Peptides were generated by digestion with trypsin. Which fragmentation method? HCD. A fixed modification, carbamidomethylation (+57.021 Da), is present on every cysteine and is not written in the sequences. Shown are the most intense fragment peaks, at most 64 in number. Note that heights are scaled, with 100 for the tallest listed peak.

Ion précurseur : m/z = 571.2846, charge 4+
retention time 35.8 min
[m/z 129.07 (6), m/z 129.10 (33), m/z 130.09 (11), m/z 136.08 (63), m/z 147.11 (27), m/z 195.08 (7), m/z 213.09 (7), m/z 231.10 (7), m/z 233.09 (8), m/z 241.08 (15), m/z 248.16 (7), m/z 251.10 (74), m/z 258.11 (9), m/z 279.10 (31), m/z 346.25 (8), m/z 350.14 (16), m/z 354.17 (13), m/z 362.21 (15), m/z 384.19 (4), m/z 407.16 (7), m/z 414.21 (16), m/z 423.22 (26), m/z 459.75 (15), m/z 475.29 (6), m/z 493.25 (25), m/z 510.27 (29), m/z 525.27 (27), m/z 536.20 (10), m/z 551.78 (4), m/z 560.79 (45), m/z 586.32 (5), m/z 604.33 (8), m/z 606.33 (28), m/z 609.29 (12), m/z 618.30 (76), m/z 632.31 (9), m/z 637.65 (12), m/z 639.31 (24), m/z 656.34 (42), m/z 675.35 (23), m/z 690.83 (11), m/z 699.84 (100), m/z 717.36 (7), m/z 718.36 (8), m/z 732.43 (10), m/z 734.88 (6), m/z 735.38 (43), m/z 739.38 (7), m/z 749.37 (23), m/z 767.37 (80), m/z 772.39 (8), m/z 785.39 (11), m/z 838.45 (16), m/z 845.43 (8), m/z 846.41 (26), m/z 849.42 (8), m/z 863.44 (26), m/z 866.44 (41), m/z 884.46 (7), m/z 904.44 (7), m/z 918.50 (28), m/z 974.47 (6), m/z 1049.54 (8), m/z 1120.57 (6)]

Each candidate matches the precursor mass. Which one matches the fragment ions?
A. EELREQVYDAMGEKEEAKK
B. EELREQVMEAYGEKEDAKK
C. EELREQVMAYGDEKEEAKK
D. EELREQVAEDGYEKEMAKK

Candidate A, EELREQVYDAMGEKEEAKK.

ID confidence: near certain
Annotated peaks:
mz,ion
147.11,y1
346.25,y3
475.29,y4
604.33,y5
732.43,y6
918.50,y8
459.75,y8++
1049.54,y9
525.27,y9++
1120.57,y10
560.79,y10++
618.30,y11++
699.84,y12++
749.37,y13++
637.65,y16+++
675.35,y17+++
718.36,y18+++
785.39,b6
884.46,b7
129.10,y1-H2O
130.09,y1-NH3
586.32,y5-H2O
551.78,y10-H2O++
609.29,y11-H2O++
690.83,y12-H2O++
241.08,b2-H2O
354.17,b3-H2O
510.27,b4-H2O
639.31,b5-H2O
767.37,b6-H2O
384.19,b6-H2O++
866.44,b7-H2O
231.10,a2
251.10,YD-CO internal
258.11,EQ internal
279.10,YD internal
350.14,YDA internal
414.21,REQ internal
136.08,imm(Y)